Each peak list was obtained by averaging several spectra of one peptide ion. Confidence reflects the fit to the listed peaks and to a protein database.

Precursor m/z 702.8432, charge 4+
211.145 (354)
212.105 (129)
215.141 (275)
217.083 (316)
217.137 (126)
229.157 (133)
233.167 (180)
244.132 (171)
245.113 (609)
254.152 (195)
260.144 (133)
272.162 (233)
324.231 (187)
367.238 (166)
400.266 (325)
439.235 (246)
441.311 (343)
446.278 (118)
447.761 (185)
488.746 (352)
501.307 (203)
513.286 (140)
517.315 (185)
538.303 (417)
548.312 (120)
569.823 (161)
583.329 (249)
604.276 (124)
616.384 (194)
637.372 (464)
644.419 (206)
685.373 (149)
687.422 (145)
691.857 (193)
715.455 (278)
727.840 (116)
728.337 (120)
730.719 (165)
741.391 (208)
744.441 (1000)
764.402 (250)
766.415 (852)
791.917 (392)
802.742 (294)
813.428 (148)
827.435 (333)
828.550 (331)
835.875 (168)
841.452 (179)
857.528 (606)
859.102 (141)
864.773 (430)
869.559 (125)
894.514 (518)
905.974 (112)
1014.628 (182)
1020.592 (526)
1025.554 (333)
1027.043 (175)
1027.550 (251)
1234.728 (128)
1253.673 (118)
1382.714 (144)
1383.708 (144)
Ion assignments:
439.235: y3
538.303: y4
637.372: y5
766.415: y6
894.514: y7
447.761: y7^2
1025.554: y8
513.286: y8^2
569.823: y9^2
1253.673: y10
1382.714: y11
691.857: y11^2
741.391: y12^2
791.917: y13^2
841.452: y14^2
905.974: y15^2
1027.043: y18^2
730.719: y19^3
764.402: y20^3
802.742: y21^3
864.773: y22^3
217.083: b2
835.875: b15^2
1027.550: y18^2+i
1383.708: y11+i
Possible sequences:
- DTWDTHGGKEVTVEDLMKEVVTYR | 99%
Mods: none
Formula: C122H190N32O42S
Bond coverage: 18 of 23

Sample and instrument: This one is from Escherichia coli. For these spectra the fragmentation method was HCD.